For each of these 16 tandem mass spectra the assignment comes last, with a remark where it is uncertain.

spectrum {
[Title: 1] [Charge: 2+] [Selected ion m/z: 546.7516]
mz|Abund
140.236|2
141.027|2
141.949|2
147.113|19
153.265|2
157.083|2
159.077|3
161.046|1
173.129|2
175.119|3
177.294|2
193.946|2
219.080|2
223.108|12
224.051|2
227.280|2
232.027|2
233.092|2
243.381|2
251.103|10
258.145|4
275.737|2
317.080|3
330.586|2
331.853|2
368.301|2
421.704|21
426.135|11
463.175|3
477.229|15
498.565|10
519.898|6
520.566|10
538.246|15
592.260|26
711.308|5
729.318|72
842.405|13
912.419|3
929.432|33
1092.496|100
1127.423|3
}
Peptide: YSLHDNSEK
Posterior probability: 99%
Chemical formula: C46H69N13O18
Organism: Mus musculus
Fragment matches: {"y1": 147.11, "y4": 477.23, "y5": 592.26, "y6": 729.32, "y7": 842.41, "y7(2+)": 421.70, "y8": 929.43, "b2": 251.10, "y2-H2O": 258.15, "y6-H2O": 711.31, "b2-H2O": 233.09, "a2": 223.11, "precursor": 1092.50}

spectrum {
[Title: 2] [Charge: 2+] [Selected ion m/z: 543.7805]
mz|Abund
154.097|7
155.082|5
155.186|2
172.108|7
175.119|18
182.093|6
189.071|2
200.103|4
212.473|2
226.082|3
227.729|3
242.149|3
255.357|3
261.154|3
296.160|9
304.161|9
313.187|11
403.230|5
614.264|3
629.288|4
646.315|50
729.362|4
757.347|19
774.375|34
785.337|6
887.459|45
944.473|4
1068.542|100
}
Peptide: QALQNEVER
Posterior probability: 99%
Chemical formula: C44H75N15O17
Organism: Mus musculus
Fragment matches: {"y1": 175.12, "y2": 304.16, "y3": 403.23, "y5": 646.32, "y6": 774.38, "y7": 887.46, "b2": 200.10, "b3": 313.19, "y5-NH3": 629.29, "y6-NH3": 757.35, "b2-H2O": 182.09, "b3-NH3": 296.16, "a2": 172.11, "LQ internal": 242.15}

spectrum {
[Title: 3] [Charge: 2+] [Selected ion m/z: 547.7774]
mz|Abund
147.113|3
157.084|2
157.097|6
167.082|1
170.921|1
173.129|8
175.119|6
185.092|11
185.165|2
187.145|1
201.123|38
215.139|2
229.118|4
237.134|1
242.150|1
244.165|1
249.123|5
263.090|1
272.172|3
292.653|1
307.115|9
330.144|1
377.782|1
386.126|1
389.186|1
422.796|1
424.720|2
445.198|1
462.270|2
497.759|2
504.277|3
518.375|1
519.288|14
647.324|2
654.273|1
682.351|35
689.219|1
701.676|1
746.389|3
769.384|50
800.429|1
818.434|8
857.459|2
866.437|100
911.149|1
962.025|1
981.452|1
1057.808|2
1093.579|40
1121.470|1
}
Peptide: DIPSYGSLSR
Posterior probability: 99%
Chemical formula: C47H75N13O17
Organism: Mus musculus
Fragment matches: {"y1": 175.12, "y4": 462.27, "y5": 519.29, "y6": 682.35, "y7": 769.38, "y8": 866.44, "b2": 229.12, "y8-H2O(2+)": 424.72, "a2": 201.12, "PS-CO internal": 157.10, "PS-H2O internal": 167.08, "PS internal": 185.09}

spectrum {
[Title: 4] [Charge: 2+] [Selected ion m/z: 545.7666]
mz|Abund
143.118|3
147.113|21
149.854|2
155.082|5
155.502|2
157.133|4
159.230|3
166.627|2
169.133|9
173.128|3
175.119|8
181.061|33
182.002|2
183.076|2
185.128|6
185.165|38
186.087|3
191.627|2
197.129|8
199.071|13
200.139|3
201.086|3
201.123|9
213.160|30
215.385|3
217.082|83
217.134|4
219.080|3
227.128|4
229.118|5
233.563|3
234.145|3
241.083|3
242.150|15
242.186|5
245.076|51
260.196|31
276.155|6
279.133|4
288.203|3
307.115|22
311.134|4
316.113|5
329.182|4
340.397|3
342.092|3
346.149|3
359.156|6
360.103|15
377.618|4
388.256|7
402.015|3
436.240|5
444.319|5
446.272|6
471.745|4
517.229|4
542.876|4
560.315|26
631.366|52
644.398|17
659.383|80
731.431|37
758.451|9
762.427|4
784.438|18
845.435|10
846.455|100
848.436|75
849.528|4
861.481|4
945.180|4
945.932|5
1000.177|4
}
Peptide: DEDSAEALLK
Posterior probability: 99%
Chemical formula: C45H75N11O20
Organism: Mus musculus
Fragment matches: {"y1": 147.11, "y2": 260.20, "y4": 444.32, "y6": 644.40, "y7": 731.43, "y8": 846.46, "b2": 245.08, "b3": 360.10, "y2-H2O": 242.19, "b3-H2O": 342.09, "a2": 217.08, "SAEA internal": 359.16}

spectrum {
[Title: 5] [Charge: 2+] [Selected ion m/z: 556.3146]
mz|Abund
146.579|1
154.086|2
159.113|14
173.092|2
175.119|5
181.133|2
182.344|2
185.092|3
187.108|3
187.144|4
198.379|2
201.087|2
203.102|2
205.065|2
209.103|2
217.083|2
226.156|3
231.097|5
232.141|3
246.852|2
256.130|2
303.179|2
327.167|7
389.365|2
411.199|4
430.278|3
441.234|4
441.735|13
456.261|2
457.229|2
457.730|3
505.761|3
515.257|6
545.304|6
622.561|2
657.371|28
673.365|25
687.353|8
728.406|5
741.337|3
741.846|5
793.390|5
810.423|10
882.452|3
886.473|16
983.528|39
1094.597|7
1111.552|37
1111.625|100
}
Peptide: KPSAAPVSAQR
Posterior probability: 99%
Chemical formula: C47H82N16O15
Organism: Mus musculus
Fragment matches: {"y1": 175.12, "y2": 303.18, "y6": 657.37, "y7": 728.41, "y9": 886.47, "y10": 983.53, "b2": 226.16, "precursor": 1111.63, "PSA internal": 256.13, "PSAA internal": 327.17}

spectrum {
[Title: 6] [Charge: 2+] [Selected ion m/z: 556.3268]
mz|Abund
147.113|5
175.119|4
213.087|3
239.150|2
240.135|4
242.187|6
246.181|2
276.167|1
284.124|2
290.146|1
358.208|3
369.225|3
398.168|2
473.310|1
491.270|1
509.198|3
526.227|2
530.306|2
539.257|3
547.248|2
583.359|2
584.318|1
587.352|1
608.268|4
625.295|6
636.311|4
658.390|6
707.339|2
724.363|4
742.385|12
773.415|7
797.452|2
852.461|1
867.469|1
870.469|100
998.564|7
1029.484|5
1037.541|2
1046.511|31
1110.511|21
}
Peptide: IKPDANGAVVK
Posterior probability: 99%
Chemical formula: C49H86N14O15
Organism: Mus musculus
Fragment matches: {"y1": 147.11, "y2": 246.18, "y5": 473.31, "y6": 587.35, "y7": 658.39, "y8": 773.42, "y9": 870.47, "y10": 998.56, "b2": 242.19, "y9-H2O": 852.46, "y10-NH3(2+)": 491.27, "PD internal": 213.09, "PDA internal": 284.12, "PDAN internal": 398.17, "PDANGA internal": 526.23}

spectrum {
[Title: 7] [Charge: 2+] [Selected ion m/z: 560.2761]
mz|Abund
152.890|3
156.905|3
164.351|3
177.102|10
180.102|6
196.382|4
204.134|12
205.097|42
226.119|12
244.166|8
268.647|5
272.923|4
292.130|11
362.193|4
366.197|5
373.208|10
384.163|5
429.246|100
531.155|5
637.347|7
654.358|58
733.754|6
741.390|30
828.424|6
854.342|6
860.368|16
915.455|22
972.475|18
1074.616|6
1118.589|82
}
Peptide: FGSSSPQPQGK
Posterior probability: 99%
Chemical formula: C48H74N14O17
Organism: Mus musculus
Fragment matches: {"y2": 204.13, "y4": 429.25, "y6": 654.36, "y7": 741.39, "y8": 828.42, "y9": 915.46, "y10": 972.48, "b2": 205.10, "b3": 292.13, "y7-H2O(2+)": 362.19, "a2": 177.10, "PQ internal": 226.12}

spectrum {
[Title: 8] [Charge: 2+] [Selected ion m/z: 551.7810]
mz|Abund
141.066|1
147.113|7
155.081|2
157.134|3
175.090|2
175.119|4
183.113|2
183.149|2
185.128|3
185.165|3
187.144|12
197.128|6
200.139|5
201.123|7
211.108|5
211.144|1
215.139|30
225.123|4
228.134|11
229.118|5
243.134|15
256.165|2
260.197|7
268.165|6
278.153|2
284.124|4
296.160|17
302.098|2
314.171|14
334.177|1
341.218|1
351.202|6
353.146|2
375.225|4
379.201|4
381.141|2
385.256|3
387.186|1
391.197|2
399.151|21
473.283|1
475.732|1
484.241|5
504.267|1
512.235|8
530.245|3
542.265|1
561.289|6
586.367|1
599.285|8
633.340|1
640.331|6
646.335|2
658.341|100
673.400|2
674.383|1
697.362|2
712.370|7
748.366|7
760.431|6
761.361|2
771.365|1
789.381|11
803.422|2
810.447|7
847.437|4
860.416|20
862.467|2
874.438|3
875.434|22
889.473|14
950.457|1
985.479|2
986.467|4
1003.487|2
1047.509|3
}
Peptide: VQYLGYTMK
Posterior probability: 99%
Chemical formula: C51H79N11O14S
Organism: Mus musculus
Fragment matches: {"y1": 147.11, "y2": 278.15, "y3": 379.20, "y4": 542.27, "y5": 599.29, "y6": 712.37, "y7": 875.43, "y8": 1003.49, "b2": 228.13, "b3": 391.20, "y8-H2O": 985.48, "y8-NH3": 986.47, "b2-NH3": 211.11, "a2": 200.14}
Another precursor seems to contribute: ELAMPGEDLK [z=2] - b2 243.13, y2 260.20, b3 314.17, y3 375.23, y4 504.27, y5 561.29, y6 658.34, y7 789.38, y8 860.42

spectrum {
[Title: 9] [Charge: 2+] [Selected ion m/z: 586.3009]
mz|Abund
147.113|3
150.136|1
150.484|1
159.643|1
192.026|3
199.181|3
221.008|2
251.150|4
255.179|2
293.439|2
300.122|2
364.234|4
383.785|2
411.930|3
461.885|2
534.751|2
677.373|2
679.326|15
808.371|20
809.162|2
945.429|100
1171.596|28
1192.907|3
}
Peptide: ILHESTQTDK
Posterior probability: 90%
Chemical formula: C49H82N14O19
Organism: Mus musculus
Fragment matches: {"y1": 147.11, "y6": 679.33, "y7": 808.37, "y8": 945.43, "b3": 364.23, "a2": 199.18, "precursor": 1171.60, "LH internal": 251.15}

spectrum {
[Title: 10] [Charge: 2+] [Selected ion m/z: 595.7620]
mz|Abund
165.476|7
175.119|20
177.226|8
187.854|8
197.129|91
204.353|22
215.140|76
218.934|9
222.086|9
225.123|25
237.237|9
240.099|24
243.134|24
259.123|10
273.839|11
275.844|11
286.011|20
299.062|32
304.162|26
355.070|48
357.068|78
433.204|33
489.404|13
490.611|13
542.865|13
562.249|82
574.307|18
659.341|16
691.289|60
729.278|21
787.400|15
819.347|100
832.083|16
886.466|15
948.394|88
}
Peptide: ELEQEEEER
Posterior probability: 99%
Chemical formula: C47H75N13O23
Fragment matches: {"y1": 175.12, "y2": 304.16, "y3": 433.20, "y4": 562.25, "y5": 691.29, "y6": 819.35, "y7": 948.39, "b2": 243.13, "b2-H2O": 225.12, "a2": 215.14}

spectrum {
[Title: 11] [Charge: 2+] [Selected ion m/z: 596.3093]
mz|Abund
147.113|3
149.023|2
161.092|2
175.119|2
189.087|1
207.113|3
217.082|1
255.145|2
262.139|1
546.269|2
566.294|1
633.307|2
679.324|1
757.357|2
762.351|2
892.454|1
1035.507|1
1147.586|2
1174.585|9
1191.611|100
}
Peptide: RGTFEETVPR
Posterior probability: 60%
Close rivals: other, probability 40%
Fragment matches: {"y1": 175.12, "y9": 1035.51, "y2-NH3": 255.15, "precursor": 1191.61}

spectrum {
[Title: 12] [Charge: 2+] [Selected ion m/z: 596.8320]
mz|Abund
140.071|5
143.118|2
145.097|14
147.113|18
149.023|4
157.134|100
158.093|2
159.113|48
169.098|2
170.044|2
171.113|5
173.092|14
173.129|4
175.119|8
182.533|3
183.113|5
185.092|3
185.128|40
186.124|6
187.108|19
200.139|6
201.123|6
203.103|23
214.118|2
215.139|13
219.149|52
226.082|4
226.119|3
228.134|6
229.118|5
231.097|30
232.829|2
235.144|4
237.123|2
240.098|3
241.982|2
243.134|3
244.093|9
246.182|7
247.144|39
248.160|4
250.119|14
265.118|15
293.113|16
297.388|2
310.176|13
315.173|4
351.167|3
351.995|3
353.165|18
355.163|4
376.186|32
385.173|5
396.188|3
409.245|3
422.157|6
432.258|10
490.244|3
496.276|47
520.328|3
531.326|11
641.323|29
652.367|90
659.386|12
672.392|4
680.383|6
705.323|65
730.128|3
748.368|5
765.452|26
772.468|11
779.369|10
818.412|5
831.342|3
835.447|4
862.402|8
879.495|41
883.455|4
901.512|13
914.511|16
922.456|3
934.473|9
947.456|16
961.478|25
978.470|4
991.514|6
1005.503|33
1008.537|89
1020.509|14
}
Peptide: AIENLGVSYVK
Posterior probability: 99%
Chemical formula: C54H89N13O17
Organism: Mus musculus
Fragment matches: {"y1": 147.11, "y2": 246.18, "y3": 409.25, "y4": 496.28, "y6": 652.37, "y7": 765.45, "y8": 879.50, "y9": 1008.54, "b2": 185.13, "y9-NH3": 991.51, "a2": 157.13}

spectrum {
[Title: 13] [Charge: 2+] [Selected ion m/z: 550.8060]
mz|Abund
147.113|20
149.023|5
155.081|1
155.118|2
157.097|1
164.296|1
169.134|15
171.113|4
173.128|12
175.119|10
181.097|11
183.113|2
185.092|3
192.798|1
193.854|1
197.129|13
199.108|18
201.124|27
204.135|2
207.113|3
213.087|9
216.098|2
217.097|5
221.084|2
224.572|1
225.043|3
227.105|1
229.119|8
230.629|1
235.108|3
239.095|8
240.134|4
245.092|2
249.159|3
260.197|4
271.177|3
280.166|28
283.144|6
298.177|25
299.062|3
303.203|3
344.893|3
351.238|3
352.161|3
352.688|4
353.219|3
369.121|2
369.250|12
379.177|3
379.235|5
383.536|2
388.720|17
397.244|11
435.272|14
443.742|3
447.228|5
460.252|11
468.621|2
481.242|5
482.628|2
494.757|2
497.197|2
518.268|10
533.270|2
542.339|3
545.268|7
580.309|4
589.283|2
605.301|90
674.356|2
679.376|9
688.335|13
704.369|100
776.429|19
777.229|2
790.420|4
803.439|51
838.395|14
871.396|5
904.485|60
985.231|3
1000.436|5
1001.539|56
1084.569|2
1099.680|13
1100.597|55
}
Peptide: VPTVVSATNGR
Posterior probability: 99%
Chemical formula: C46H81N15O16
Organism: Mus musculus
Fragment matches: {"y1": 175.12, "y4": 447.23, "y5": 518.27, "y6": 605.30, "y7": 704.37, "y7(2+)": 352.69, "y8": 803.44, "y9": 904.49, "y10": 1001.54, "b2": 197.13, "b3": 298.18, "b4": 397.24, "y9-H2O(2+)": 443.74, "b3-H2O": 280.17, "b4-H2O": 379.24, "a2": 169.13, "a4": 369.25, "PT-CO internal": 171.11, "TV-CO internal": 173.13, "PT-H2O internal": 181.10, "TV-H2O internal": 183.11, "PT internal": 199.11, "TV internal": 201.12, "TN internal": 216.10}

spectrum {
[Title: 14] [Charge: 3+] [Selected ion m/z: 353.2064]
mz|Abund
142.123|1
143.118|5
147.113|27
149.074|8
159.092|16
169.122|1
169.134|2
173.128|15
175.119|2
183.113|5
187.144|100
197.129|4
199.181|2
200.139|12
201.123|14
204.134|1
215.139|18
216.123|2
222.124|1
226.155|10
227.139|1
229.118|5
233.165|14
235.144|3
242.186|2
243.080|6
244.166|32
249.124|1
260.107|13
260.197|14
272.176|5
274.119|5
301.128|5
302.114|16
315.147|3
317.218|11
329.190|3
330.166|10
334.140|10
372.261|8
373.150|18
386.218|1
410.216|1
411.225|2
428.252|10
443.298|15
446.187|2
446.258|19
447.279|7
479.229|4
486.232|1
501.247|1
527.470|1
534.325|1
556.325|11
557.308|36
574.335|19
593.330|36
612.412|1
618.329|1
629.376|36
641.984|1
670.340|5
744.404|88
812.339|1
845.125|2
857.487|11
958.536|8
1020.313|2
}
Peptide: VTLDWAKPK
Posterior probability: 99%
Chemical formula: C50H80N12O13
Organism: Mus musculus
Fragment matches: {"y1": 147.11, "y2": 244.17, "y3": 372.26, "y4": 443.30, "y5": 629.38, "y6": 744.40, "y7": 857.49, "y8": 958.54, "b2": 201.12, "y2-H2O": 226.16, "y2-NH3": 227.14, "b2-H2O": 183.11, "b4-H2O": 411.23, "a2": 173.13, "TLD internal": 330.17, "DWA internal": 373.15, "WAK internal": 386.22, "LDWA internal": 486.23, "DWAK internal": 501.25, "Imm-W": 159.09}

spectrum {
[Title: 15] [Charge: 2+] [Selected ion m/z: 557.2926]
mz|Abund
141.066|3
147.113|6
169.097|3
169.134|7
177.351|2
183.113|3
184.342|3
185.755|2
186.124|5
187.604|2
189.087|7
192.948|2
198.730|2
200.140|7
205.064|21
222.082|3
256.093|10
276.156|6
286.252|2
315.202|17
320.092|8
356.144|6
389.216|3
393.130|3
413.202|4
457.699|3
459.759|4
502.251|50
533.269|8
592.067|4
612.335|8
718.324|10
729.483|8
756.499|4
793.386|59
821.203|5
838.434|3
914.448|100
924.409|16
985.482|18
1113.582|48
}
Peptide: KAPVTDPEEK
Posterior probability: 99%
Chemical formula: C48H80N12O18
Organism: Mus musculus
Fragment matches: {"y1": 147.11, "y2": 276.16, "y4": 502.25, "y6": 718.32, "y8": 914.45, "y9": 985.48, "b2": 200.14, "b6": 612.34, "b8": 838.43, "b2-NH3": 183.11, "precursor": 1113.58, "AP internal": 169.10, "PEE internal": 356.14, "PVTD internal": 413.20}

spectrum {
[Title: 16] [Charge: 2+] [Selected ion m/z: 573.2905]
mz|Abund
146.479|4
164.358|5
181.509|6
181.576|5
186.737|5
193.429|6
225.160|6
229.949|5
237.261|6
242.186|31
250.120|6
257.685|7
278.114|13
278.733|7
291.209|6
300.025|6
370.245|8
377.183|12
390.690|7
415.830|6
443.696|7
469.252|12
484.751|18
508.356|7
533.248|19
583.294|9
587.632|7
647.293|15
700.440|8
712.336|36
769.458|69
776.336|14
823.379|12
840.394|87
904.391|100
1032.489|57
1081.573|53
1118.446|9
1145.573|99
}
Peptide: LKQENPNM[Oxidation]R
Posterior probability: 99%
Chemical formula: C46H80N16O16S
Organism: Mus musculus
Fragment matches: {"y4": 533.25, "y5": 647.29, "y6": 776.34, "y7": 904.39, "y8": 1032.49, "b2": 242.19, "b3": 370.25, "y4-CH4SO": 469.25, "y5-CH4SO": 583.29, "y6-CH4SO": 712.34, "y7-CH4SO": 840.39, "y7-H2O(2+)": 443.70, "b2-NH3": 225.16, "precursor": 1145.57}

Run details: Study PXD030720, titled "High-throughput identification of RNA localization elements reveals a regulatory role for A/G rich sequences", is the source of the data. Sample: Mus musculus. The digesting enzyme was trypsin. For these measurements the instrument was Q Exactive HF. Where isotope peaks gave a fragment's charge, it was converted to its singly charged m/z.